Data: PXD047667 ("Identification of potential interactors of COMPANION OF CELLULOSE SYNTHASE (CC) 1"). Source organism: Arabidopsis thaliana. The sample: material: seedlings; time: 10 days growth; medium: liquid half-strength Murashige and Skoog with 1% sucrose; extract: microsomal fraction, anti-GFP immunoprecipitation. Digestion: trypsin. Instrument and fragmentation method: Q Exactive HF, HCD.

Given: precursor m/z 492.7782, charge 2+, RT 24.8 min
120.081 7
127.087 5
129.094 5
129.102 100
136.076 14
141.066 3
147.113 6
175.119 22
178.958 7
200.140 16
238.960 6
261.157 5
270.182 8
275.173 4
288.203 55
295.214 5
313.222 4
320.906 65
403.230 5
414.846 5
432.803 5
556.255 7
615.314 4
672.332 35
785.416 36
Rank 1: AKLGPDDLR (almost certain, 99%)
PTMs: none; Formula: C42H73N13O14; Calculated mass: 983.5400 Da; Mass error: +1.9 ppm; Matched intensity: 42%; Bond coverage: 6 of 8
Fragment matches: y1 at 175.119, y2 at 288.203, y3 at 403.230, y5 at 615.314, y6 at 672.332, y7 at 785.416, b2 at 200.140, b3 at 313.222, b3-H2O at 295.214